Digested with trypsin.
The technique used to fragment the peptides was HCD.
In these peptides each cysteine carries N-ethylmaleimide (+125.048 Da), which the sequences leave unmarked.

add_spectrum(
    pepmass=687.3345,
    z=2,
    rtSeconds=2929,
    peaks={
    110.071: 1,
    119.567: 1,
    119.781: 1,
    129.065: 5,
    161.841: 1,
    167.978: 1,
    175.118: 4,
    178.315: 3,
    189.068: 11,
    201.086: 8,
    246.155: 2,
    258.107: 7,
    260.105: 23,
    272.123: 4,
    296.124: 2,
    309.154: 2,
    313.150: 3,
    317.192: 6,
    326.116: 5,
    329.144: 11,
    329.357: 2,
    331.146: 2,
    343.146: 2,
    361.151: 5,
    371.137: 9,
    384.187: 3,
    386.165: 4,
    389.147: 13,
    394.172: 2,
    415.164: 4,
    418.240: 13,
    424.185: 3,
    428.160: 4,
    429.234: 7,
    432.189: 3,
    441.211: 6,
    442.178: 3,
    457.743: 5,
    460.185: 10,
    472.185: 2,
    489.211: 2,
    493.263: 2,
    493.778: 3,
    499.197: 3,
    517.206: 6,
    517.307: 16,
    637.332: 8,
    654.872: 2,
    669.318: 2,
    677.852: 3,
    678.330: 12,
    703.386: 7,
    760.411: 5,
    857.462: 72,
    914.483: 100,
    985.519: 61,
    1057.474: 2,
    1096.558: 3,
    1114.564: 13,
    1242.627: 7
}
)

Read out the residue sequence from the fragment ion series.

The precursor appears at m/z 687.3345 with charge 2+; its neutral mass is 1372.654 Da.

The y ladder begins at 19.018 (water plus a proton) and is read from the C-terminus:
y1 175.118: +156.100 = R
y2 246.155: +71.037 = A
y3 317.192: +71.037 = A
y4 418.240: +101.048 = T
y5 517.307: +99.067 = V
y6 703.386: +186.079 = W
y7 760.411: +57.025 = G
y8 857.462: +97.051 = P
y9 914.483: +57.021 = G
y10 985.519: +71.036 = A
y11 1114.564: +129.045 = E
y? 1242.627: +128.063 = tentatively Q, or A + G, order unknown
What remains between the final y ion and the whole peptide (MH+)? 131.03 = M

Beginning at a proton (1.007), read the b ions from the N-terminus:
b2 189.068: +188.061 = tentatively G + M, or S + T, order unknown
b3 260.105: +71.037 = A
b4 389.147: +129.042 = E
b5 460.185: +71.038 = A
b6 517.206: +57.021 = G
b? 1057.474: +540.268 = a stretch of undetermined residues
(MH+ - H2O) less the final b ion: 298.18 = a stretch of undetermined residues

The complement of y 1242.627 lies 57.03 from b 189.068: G

The assignment is MGAEAGPGWVTAAR, and calculation gives its mass as 1372.656 Da.

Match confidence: 0.99
Peaks accounted for: y9 914.483 | y8 857.462 | y10 985.519 | b3 260.105 | y5 517.307 | y4 418.240 | b4 389.147 | y11 1114.564 | precursor-H2O²⁺ 678.330 | int GAEA 329.144 | b2 189.068 | b5 460.185 | b4-H2O 371.137 | int AE 201.086 | y8²⁺ 429.234 | int GAE 258.107 | y13 1242.627 | y6 703.386 | y3 317.192 | b6 517.206 | y7 760.411 | a4 361.151 | int GA 129.065 | y9²⁺ 457.743 | y1 175.118 | int AEA 272.123 | b5-H2O 442.178 | a5 432.189 | b6-H2O 499.197 | y11-H2O 1096.558 | a6 489.211 | y10²⁺ 493.263 | b11 1057.474 | y2 246.155